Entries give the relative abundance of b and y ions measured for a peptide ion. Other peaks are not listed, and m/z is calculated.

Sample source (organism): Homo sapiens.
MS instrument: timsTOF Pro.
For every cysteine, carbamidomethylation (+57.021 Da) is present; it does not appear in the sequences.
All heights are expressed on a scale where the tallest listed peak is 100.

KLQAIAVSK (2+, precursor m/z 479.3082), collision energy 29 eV
productMz:234.1448 | ab:66 | label:y2
productMz:333.2133 | ab:38 | label:y3
productMz:370.2449 | ab:71 | label:b3
productMz:404.2504 | ab:58 | label:y4
productMz:441.2820 | ab:58 | label:b4
productMz:517.3344 | ab:38 | label:y5
productMz:554.3661 | ab:75 | label:b5
productMz:588.3715 | ab:61 | label:y6
productMz:625.4032 | ab:68 | label:b6
productMz:716.4301 | ab:100 | label:y7
productMz:724.4716 | ab:65 | label:b7
productMz:811.5036 | ab:55 | label:b8
productMz:829.5142 | ab:24 | label:y8

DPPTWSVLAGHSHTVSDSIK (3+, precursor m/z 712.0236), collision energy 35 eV
productMz:487.2511 | ab:61 | label:y9++
productMz:549.2878 | ab:27 | label:y5
productMz:555.7805 | ab:53 | label:y10++
productMz:597.2667 | ab:44 | label:b5
productMz:619.8098 | ab:76 | label:y12++
productMz:648.3563 | ab:48 | label:y6
productMz:676.3519 | ab:52 | label:y13++
productMz:684.2988 | ab:72 | label:b6
productMz:725.8860 | ab:46 | label:y14++
productMz:749.4039 | ab:16 | label:y7
productMz:769.4021 | ab:100 | label:y15++
productMz:862.4418 | ab:88 | label:y16++
productMz:886.4629 | ab:35 | label:y8
productMz:912.9656 | ab:41 | label:y17++
productMz:961.4919 | ab:86 | label:y18++
productMz:973.4949 | ab:54 | label:y9
productMz:1110.5538 | ab:45 | label:y10
productMz:1167.5753 | ab:39 | label:y11
productMz:1238.6124 | ab:31 | label:y12
productMz:1351.6964 | ab:16 | label:y13

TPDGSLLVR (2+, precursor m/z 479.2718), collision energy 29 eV
productMz:199.1077 | ab:3 | label:b2
productMz:274.1874 | ab:2 | label:y2
productMz:314.1347 | ab:3 | label:b3
productMz:371.1561 | ab:2 | label:b4
productMz:387.2714 | ab:6 | label:y3
productMz:458.1881 | ab:2 | label:b5
productMz:500.3555 | ab:10 | label:y4
productMz:571.2722 | ab:1 | label:b6
productMz:587.3875 | ab:11 | label:y5
productMz:644.4090 | ab:54 | label:y6
productMz:684.3563 | ab:1 | label:b7
productMz:759.4359 | ab:100 | label:y7
productMz:856.4887 | ab:20 | label:y8

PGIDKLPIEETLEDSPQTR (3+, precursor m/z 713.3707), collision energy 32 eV
productMz:404.2252 | ab:68 | label:y3
productMz:473.2354 | ab:86 | label:y8++
productMz:588.3100 | ab:62 | label:y5
productMz:597.3243 | ab:21 | label:b11++
productMz:624.3715 | ab:44 | label:b6
productMz:703.3369 | ab:38 | label:y6
productMz:757.8703 | ab:68 | label:y13++
productMz:775.9011 | ab:100 | label:b14++
productMz:832.3795 | ab:61 | label:y7
productMz:834.5084 | ab:71 | label:b8
productMz:945.4636 | ab:27 | label:y8
productMz:963.5510 | ab:89 | label:b9
productMz:1046.5112 | ab:38 | label:y9
productMz:1092.5935 | ab:14 | label:b10
productMz:1193.6412 | ab:25 | label:b11